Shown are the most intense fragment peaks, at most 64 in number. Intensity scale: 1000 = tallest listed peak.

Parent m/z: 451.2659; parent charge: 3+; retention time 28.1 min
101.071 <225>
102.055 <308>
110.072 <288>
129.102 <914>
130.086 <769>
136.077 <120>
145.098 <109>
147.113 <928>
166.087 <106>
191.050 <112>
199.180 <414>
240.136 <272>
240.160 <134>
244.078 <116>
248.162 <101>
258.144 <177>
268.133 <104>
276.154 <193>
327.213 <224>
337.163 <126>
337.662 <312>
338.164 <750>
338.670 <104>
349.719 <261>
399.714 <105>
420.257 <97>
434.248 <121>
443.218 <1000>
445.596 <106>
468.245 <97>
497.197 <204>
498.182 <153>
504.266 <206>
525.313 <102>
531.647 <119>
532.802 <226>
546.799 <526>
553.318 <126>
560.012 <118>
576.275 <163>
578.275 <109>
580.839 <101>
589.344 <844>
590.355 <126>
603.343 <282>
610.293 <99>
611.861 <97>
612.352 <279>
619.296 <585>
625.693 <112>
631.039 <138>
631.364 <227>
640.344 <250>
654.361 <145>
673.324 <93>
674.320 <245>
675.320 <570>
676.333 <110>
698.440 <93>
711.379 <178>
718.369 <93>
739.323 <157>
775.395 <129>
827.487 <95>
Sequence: RLGPTEGRPQLK
Conf.: high, 99%
PTMs: none
Molecular formula: C58H102N20O17
Theoretical neutral mass: 1350.7732 Da
Explained intensity: 40%
Cleavages seen: 7 of 11
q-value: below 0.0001
From protein: Small ribosomal subunit protein uS12m (Mrps12, O35680)
Location: 48-59
Observed mass: 1350.776 Da
Peak annotations:
y1 147.11
y6 698.44
y6++ 349.72
y7 827.49
b3 327.21
b5 525.31
b6 654.36
b7 711.38
b8++ 434.25
b10++ 546.80
b11++ 603.34
y1-H2O 129.10
y1-NH3 130.09
y10-H2O++ 532.80
y11-H2O++ 589.34
parent-NH3+++ 445.60
imm. Q 101.07
imm. E 102.06

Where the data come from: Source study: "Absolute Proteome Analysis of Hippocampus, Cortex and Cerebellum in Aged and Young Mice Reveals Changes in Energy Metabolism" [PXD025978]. Organism: Mus musculus. Experimental condition: strain: C57BL/10J; extract: SDS lysate, MED FASP LysC and trypsin digest. Enzyme used for proteolysis: trypsin. For these measurements the instrument was Q Exactive HF and fragmentation was done by HCD.